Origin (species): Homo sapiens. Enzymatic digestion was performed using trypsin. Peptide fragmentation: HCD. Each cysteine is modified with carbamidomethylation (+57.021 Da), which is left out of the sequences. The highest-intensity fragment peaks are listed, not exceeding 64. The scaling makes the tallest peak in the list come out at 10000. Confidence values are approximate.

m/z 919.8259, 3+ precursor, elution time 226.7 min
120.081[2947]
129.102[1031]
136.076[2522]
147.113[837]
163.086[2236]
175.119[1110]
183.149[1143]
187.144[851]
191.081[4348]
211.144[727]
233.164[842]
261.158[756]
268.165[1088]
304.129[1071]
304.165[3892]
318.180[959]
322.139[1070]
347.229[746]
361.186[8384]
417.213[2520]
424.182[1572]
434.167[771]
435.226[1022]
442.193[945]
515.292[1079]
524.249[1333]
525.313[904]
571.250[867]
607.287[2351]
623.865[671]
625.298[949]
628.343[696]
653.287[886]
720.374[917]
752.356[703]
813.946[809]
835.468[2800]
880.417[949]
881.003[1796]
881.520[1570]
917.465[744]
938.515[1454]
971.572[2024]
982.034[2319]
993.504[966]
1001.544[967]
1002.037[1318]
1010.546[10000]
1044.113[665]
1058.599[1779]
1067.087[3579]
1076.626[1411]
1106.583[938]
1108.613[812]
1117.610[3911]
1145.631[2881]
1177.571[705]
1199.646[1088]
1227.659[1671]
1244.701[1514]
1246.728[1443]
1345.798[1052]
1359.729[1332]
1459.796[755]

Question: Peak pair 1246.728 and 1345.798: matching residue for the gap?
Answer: Observed difference: 99.070. Matching residue: valine (V). Residue mass: 99.068.

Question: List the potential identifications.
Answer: [Carbamyl]-FIGYTLGSDTNTVVGLPRPIHESIK
Certainty: 0.99

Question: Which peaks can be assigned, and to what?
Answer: imm F 120.081, y1-H2O 129.102, imm Y 136.076, y1 147.113, a1 163.086, LP-CO internal 183.149, b1 191.081, LP internal 211.144, GLP internal 268.165, GYT-H2O internal 304.129, b2 304.165, GYT internal 322.139, y3 347.229, b3 361.186, IGYT internal 435.226, b4 524.249, b5-H2O 607.287, y11++ 623.865, b5 625.298, b6-H2O 720.374, y16++ 881.003, y17++ 938.515, y18++ 982.034, y19-H2O++ 1001.544, y19-NH3++ 1002.037, y19++ 1010.546, y9-H2O 1058.599, y20++ 1067.087, y9 1076.626, y21-H2O++ 1108.613, y21++ 1117.610, y23++ 1227.659, y11 1246.728, y12 1345.798

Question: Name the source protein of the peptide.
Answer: Striatin-interacting protein 1 (STRIP1, Q5VSL9), residues 444 to 468.

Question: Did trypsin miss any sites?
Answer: Missed sites: 0.

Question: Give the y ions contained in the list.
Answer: y1, y3, y9, y11, y12, y16, y17, y18, y19, y20, y21 and y23.